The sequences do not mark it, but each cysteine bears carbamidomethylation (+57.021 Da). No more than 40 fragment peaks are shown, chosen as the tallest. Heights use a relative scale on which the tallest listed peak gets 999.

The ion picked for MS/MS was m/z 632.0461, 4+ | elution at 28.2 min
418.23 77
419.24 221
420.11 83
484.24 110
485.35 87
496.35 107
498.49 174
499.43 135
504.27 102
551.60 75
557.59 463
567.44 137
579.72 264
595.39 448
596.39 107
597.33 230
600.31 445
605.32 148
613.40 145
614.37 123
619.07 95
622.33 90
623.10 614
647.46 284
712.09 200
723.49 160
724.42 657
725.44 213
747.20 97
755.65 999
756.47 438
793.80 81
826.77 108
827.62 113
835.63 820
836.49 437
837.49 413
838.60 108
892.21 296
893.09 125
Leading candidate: EEVRVEICSECHPFYTGRQK via the M+1 peak
Match confidence: 60%
Other possibilities: EEVRVEICSECHPFYTGRQ(deam)K (15%); EEVR(cit)VEICSECHPFYTGRQK (10%)
Protein match: Large ribosomal subunit protein bL31 (rpmE, Q03223)
Residues: 29-48
Organism: Bacillus subtilis
Measured neutral mass: 2524.155 Da (M+1 peak)
What each peak is (best match): y13+++ (557.59), y9++ (567.44), y14+++ or b5-H2O+ (595.39), b5+ (613.40), y10++ (647.46), y11++ (712.09), b6-H2O+ (724.42), b6-H2O+ isotope (725.44), y12++ (755.65), y13++ (835.63), y14++ (892.21)

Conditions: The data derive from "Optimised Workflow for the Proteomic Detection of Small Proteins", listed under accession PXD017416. The biological material was derived from Bacillus subtilis subsp. subtilis str. 168. Experimental condition: strain: 168 trp+; material: cells (intracellular proteins); extract: Lys-C digest; method: LTQ Orbitrap Elite, CID. Fragmentation mode: CID. Fragment m/z values are accurate only to about 0.5.